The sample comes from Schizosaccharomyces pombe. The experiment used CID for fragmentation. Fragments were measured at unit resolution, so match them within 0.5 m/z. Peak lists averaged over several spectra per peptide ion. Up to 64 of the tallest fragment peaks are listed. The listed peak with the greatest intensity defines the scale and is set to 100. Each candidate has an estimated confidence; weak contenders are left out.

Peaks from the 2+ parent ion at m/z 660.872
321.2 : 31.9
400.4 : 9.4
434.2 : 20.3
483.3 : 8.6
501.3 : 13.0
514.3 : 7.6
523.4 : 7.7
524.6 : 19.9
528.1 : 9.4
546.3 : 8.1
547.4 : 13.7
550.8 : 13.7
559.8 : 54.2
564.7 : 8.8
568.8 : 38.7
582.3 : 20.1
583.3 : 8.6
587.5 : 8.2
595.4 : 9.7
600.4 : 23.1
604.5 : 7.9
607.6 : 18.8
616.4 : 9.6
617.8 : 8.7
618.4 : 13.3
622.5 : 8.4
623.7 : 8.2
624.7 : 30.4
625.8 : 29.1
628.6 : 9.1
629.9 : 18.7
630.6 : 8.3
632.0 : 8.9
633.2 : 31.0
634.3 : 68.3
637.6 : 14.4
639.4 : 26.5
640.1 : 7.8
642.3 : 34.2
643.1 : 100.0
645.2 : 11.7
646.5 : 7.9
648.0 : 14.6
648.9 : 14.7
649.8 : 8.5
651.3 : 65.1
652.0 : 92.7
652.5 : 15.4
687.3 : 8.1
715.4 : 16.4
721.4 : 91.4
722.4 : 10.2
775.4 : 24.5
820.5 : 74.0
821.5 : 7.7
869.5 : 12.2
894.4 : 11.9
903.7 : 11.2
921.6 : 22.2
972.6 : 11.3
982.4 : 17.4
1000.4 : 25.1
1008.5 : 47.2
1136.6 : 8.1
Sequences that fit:
1. LAQSTVSSILSSK: confident, 99%
Calculated mass: 1319.7296 Da; Matched intensity: 47%; Cleavages seen: 10 of 12; From protein: CENP-B homolog protein 2 (cbh2, O60108); Species: Schizosaccharomyces pombe; Stretches of unproven order: S11-K13
Identified fragments: 321.2: y3, 400.4: b4, 434.2: y4, 483.3: b5-18, 501.3: b5, 547.4: y5, 568.8: y11(2+), 582.3: b6-18, 600.4: b6, 604.5: y12(2+), 616.4: y6-18, 634.3: y6, 652.0: prec-18(2+), 687.3: b7, 721.4: y7, 722.4: y7 13C, 820.5: y8, 821.5: y8 13C, 869.5: b9-18, 921.6: y9, 1000.4: b10, 1008.5: y10, 1136.6: y11